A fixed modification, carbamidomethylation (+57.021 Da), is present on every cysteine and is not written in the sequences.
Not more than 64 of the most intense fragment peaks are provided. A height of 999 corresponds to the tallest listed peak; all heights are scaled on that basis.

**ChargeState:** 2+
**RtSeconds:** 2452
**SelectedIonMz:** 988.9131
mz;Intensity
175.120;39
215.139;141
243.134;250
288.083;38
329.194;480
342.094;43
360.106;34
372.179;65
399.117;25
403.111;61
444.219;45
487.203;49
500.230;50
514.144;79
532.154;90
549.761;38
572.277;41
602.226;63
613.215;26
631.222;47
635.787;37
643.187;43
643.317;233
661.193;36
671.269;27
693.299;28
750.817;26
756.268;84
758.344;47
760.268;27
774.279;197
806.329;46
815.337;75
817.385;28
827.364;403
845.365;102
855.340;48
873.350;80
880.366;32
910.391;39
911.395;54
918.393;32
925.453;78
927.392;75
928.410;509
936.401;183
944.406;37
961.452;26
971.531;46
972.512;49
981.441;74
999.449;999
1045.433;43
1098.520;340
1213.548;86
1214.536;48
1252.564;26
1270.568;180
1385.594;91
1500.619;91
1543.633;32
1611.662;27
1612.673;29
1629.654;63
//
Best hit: no confident match

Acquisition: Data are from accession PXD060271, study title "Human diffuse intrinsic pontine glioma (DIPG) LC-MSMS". The sample was sourced from Homo sapiens. Digestion protease: trypsin. Instrument and fragmentation method: Q Exactive HF, HCD.